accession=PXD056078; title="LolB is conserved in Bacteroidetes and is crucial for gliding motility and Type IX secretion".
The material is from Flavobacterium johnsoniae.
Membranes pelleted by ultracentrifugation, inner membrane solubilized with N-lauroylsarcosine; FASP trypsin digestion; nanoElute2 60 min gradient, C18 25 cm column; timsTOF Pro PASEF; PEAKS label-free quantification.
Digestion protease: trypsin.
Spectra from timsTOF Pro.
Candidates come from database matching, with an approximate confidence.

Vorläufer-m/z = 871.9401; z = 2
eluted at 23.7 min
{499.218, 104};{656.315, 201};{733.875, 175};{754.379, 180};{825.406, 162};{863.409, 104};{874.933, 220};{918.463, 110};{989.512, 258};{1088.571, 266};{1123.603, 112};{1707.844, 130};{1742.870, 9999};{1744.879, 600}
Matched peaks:
918.463	y9+
989.512	y10+ +A
1088.571	y11+ +V
733.875	y14++ +SYK
754.379	b6+
825.406	b7+ +A
863.409	precursor-NH3++
1742.870	precursor+
Candidate: FESYKVAANLNSGQSK
Conf.: fairly confident
Other possibilities: -
Modifications: none
Error: +1.2 ppm
Cleavages seen: 4 of 15
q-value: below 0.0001
Source protein: Outer membrane receptor for ferrienterochelin and colicins (SAMN05444388_103236, A0A1M5KW87)
Position in protein: 494-509
Precursor neutral mass: 1741.866 Da
Residues the ladder does not order: F1-E2, S3-K5, A8-K16